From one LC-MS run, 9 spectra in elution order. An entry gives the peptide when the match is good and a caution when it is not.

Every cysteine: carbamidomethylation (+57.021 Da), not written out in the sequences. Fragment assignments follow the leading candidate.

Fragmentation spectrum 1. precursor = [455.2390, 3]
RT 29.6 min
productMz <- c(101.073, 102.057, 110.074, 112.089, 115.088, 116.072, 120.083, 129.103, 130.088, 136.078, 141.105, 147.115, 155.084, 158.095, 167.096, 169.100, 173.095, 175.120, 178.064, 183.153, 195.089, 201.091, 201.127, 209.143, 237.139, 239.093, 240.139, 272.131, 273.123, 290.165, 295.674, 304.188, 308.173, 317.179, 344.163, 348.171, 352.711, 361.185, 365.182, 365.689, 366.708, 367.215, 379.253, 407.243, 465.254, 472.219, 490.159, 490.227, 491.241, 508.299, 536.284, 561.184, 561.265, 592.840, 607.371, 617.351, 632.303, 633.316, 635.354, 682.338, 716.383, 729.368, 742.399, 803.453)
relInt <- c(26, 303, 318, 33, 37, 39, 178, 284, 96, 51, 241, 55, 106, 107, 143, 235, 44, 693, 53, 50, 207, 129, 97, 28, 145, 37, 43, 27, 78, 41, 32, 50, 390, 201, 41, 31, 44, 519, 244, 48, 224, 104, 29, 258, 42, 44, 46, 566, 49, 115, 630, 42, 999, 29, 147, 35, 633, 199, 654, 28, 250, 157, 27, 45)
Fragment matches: Imm-E (102.057) | Imm-H (110.074) | Imm-R-17 (112.089) | y1-17 (158.095) | y1 (175.120) | y2-17 (273.123) | b3-18 (290.165) | b3 (308.173) | y3 (361.185) | y7^2+ (365.182) | b7^2+ (366.708) | b4 (407.243) | y4-18 (472.219) | y4 (490.227) | b5 (536.284) | y5 (561.265) | y6 (632.303) | b6 (635.354)
Top candidate: GIHVEVPAAEADR
ID confidence: 98%
Modified residues: none | Chemical formula: C58H94N18O20 | Calculated mass: 1362.6892 Da | Intensity explained: 62%

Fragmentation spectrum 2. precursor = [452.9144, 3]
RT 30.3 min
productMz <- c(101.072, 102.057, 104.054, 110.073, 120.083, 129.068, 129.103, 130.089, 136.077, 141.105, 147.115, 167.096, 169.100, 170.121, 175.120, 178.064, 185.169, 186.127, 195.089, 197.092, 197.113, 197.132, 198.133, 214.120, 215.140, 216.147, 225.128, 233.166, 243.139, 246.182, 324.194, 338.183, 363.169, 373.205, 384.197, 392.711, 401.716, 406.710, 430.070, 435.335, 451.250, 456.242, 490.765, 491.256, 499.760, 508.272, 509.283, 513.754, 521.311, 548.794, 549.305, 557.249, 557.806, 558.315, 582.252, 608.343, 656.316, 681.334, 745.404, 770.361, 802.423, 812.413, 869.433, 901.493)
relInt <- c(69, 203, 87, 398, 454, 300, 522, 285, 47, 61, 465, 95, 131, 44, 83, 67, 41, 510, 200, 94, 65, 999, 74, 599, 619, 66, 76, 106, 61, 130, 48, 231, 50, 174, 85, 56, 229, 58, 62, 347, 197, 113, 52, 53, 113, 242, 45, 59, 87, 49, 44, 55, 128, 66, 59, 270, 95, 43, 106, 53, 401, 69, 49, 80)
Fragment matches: Imm-Q (101.072) | Imm-E (102.057) | Imm-H (110.073) | Imm-F (120.083) | y1-18 (129.103) | y1-17 (130.089) | y1 (147.115) | internal GH (195.089) | internal VN (214.120) | a2 (215.140) | b2-18 (225.128) | y2 (246.182) | b3-18 (324.194) | internal SFQ (363.169) | y6^2+ (373.205) | y7-18^2+ (392.711) | y7^2+ (401.716) | y8^2+ (451.250) | b4 (456.242) | y9-17^2+ (499.760) | y9^2+ (508.272) | y4 (521.311) | y10^2+ (557.806) | y5 (608.343) | y6 (745.404) | y7 (802.423) | y8 (901.493)
Top candidate: EIVNVGHSFQVK
ID confidence: 99%
Modified residues: none | Chemical formula: C61H97N17O18 | Calculated mass: 1355.7197 Da | Intensity explained: 58%

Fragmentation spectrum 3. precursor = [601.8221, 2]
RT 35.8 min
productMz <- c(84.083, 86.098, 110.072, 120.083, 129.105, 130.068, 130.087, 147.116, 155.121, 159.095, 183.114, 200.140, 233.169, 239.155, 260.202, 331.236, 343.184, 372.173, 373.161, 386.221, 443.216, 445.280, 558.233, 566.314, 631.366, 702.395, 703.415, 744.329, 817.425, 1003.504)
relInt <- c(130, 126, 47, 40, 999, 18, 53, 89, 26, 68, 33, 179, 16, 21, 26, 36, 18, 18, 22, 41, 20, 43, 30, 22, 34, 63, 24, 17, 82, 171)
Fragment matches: Imm-K-17 (84.083) | Imm-L/I (86.098) | y1-18 (129.105) | y1-17 (130.087) | y1 (147.116) | Imm-W (159.095) | b2-17 (183.114) | b2 (200.140) | y2 (260.202) | y3 (331.236) | b3 (386.221) | y4 (445.280) | y5 (631.366) | y6 (702.395) | y7 (817.425) | y8 (1003.504)
Top candidate: AKWDAWNALK
ID confidence: 99%
Modified residues: none | Chemical formula: C57H83N15O14 | Calculated mass: 1201.6244 Da | Intensity explained: 87%

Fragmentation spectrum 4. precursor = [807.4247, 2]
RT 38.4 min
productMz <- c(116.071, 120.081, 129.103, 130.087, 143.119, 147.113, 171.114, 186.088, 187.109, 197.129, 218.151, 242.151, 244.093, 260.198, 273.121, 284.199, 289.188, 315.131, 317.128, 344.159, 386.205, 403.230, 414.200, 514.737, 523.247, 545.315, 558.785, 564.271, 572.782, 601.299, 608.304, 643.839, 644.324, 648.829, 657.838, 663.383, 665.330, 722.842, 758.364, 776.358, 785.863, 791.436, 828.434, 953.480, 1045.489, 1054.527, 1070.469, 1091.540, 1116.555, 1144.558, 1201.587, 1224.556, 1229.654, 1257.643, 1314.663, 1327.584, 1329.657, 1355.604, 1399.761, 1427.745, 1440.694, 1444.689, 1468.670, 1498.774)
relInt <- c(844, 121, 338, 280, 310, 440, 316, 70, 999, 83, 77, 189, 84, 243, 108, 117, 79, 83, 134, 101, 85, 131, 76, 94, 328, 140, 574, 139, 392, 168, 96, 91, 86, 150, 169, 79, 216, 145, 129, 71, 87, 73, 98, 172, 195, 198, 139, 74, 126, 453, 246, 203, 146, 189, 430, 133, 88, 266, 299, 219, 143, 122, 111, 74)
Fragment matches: y1 (116.071) | y2 (187.109) | internal GIA (242.151) | b3 (273.121) | internal IGI (284.199) | internal CGV (317.128) | b4 (344.159) | b11-17^2+ (514.737) | b11^2+ (523.247) | b12-17^2+ (564.271) | b12^2+ (572.782) | b14-18^2+ (648.829) | b14^2+ (657.838) | b9 (828.434) | b11 (1045.489) | a12 (1116.555) | b12 (1144.558) | a13 (1229.654) | b13 (1257.643) | b14 (1314.663) | a15 (1399.761) | b15 (1427.745) | b16 (1498.774)
Top candidate: TGNAGSRLACGVIGIAP
ID confidence: 99%
Modified residues: only the fixed ones | Chemical formula: C67H116N22O22S | Calculated mass: 1612.8355 Da | Intensity explained: 47%

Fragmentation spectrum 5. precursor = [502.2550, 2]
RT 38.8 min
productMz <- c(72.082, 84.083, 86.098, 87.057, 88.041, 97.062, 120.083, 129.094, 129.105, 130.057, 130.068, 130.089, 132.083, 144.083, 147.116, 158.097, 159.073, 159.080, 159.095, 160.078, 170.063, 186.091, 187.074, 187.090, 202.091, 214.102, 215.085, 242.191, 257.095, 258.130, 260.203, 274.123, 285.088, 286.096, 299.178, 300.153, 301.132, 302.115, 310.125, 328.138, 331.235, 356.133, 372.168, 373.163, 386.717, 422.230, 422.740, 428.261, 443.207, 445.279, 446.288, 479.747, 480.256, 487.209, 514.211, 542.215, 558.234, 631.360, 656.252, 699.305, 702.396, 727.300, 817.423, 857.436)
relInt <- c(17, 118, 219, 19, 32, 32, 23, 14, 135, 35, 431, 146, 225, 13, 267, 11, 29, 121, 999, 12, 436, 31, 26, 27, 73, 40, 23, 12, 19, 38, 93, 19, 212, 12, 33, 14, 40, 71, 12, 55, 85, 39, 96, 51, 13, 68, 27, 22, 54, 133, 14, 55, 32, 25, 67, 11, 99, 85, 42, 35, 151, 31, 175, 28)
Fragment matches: Imm-L/I (86.098) | Imm-N (87.057) | y1-17 (130.089) | y1 (147.116) | a1 (159.095) | internal DA (187.074) | a2 (274.123) | internal WN (301.132) | b2 (302.115) | y3 (331.235) | internal AWN (372.168) | internal AWNA (443.207) | y4 (445.279) | y5 (631.360) | b5-17 (656.252) | y6 (702.396) | y7 (817.423)
Top candidate: WDAWNALK
ID confidence: 99%
Modified residues: none | Chemical formula: C48H66N12O12 | Calculated mass: 1002.4923 Da | Intensity explained: 47%

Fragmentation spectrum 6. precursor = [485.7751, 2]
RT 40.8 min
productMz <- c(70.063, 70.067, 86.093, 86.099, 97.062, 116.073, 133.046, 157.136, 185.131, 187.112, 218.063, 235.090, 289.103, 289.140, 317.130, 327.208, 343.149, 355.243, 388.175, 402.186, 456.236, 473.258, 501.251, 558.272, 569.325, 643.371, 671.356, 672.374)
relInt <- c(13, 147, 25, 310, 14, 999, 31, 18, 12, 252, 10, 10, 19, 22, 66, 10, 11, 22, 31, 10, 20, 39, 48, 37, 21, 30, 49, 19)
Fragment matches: Imm-P (70.067) | Imm-L/I (86.099) | a2 (157.136) | b2 (185.131) | internal CGV (317.130) | b4 (402.186) | a5 (473.258) | b5 (501.251) | b7 (671.356)
Top candidate: LACGVIGIAP
ID confidence: 80%
Not ruled out: anything else, 20%

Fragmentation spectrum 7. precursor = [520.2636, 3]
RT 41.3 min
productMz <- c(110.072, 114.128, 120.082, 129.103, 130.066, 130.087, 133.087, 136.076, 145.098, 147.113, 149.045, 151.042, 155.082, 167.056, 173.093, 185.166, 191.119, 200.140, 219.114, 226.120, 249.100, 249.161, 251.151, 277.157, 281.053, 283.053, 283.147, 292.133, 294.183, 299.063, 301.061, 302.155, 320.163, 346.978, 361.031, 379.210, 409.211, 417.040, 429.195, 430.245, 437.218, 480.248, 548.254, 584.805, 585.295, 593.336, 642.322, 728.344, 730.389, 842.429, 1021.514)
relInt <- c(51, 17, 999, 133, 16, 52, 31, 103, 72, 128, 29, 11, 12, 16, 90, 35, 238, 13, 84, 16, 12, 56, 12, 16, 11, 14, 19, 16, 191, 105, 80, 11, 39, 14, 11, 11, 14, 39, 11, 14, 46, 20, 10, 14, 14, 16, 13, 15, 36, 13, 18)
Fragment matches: Imm-H (110.072) | Imm-F (120.082) | y1-18 (129.103) | y1-17 (130.087) | Imm-Y (136.076) | internal AT-28 (145.098) | y1 (147.113) | internal AT-18 (155.082) | internal AT (173.093) | a2 (191.119) | b2 (219.114) | internal HL (251.151) | y2-17 (277.157) | internal YQ (292.133) | y2 (294.183) | b3-18 (302.155) | b3 (320.163) | internal QHL (379.210) | y3 (409.211) | internal HLAD (437.218) | y4 (480.248) | y5 (593.336) | y6 (730.389) | y8 (1021.514)
Top candidate: FATAFYQHLADFK
ID confidence: 99%
Modified residues: none | Chemical formula: C76H103N17O19 | Calculated mass: 1557.7616 Da | Intensity explained: 79%

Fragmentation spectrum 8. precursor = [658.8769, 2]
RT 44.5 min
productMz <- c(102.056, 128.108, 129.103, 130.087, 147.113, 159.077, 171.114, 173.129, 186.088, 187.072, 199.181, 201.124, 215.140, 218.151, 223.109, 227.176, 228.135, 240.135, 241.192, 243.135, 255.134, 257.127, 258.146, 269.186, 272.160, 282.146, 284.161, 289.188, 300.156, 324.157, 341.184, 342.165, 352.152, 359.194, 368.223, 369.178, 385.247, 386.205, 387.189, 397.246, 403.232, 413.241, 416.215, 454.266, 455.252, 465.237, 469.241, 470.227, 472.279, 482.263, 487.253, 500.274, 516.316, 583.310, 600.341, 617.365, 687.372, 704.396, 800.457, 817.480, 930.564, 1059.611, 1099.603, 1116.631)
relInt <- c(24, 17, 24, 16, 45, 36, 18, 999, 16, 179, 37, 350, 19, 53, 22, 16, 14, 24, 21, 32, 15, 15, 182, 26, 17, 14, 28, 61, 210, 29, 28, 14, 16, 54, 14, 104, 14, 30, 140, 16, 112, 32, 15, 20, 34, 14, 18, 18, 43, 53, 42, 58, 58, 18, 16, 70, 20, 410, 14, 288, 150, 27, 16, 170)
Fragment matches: Imm-E (102.056) | y1-18 (129.103) | y1-17 (130.087) | y1 (147.113) | internal GE-28 (159.077) | internal LG (171.114) | a2 (173.129) | internal NA (186.088) | internal GE (187.072) | internal LI-28 (199.181) | b2 (201.124) | internal TL (215.140) | y2 (218.151) | internal LI (227.176) | internal LN (228.135) | b3-18 (240.135) | internal EL (243.135) | internal NAA (257.127) | b3 (258.146) | y3-17 (272.160) | internal LGE-18 (282.146) | y3 (289.188) | internal LGE (300.156) | a4 (359.194) | b4-18 (369.178) | y4-17 (386.205) | b4 (387.189) | y4 (403.232) | internal LGEL (413.241) | internal STLN (416.215) | a5 (472.279) | b5-18 (482.263) | b5 (500.274) | y5 (516.316) | y6-17 (600.341) | y6 (617.365) | y7-17 (687.372) | y7 (704.396) | y8-17 (800.457) | y8 (817.480) | y9 (930.564) | y10 (1059.611) | b11 (1099.603) | y11 (1116.631)
Top candidate: SLGELISTLNAAK
ID confidence: 99%
Modified residues: none | Chemical formula: C57H101N15O20 | Calculated mass: 1315.7347 Da | Intensity explained: 91%

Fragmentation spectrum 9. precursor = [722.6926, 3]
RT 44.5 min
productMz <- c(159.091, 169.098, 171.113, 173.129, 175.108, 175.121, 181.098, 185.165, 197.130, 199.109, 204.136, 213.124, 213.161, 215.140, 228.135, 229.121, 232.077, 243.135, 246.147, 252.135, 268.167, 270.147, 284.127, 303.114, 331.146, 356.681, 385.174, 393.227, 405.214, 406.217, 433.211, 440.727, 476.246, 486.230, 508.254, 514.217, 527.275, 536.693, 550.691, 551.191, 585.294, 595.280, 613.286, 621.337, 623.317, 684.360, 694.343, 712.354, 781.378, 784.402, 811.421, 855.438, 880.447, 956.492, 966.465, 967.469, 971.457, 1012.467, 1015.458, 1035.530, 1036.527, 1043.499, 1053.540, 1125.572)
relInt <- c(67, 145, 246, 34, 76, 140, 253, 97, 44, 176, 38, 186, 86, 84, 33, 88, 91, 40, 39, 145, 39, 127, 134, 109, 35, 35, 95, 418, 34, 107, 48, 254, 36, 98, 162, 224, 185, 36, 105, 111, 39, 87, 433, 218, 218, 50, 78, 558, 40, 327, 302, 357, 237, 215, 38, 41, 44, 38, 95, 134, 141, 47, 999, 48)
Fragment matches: internal PA (169.098) | internal PT-28 (171.113) | y1 (175.121) | internal PT-18 (181.098) | b2 (197.130) | internal PT (199.109) | internal EV (229.121) | internal CA (232.077) | internal APT-18 (252.135) | b3 (268.167) | internal APT (270.147) | internal PAD (284.127) | internal CAA (303.114) | internal VCA (331.146) | internal PADT (385.174) | y3 (393.227) | internal PTAY (433.211) | y4 (508.254) | internal PADTE (514.217) | y9^2+ (527.275) | a6 (585.294) | b6-18 (595.280) | b6 (613.286) | y5 (621.337) | a7 (684.360) | b7-18 (694.343) | b7 (712.354) | y6 (784.402) | b8 (811.421) | y7 (855.438) | y8 (956.492) | b9 (971.457) | y9-18 (1035.530) | y9-18 iso1 (1036.527) | y9 (1053.540)
Top candidate: VPADTEVVCAAPTAYIDFAR
ID confidence: 98%
Modified residues: only the fixed ones | Chemical formula: C96H148N24O31S | Calculated mass: 2165.0463 Da | Intensity explained: 74%

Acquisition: The protease used was trypsin. For these measurements the instrument was Q Exactive HF.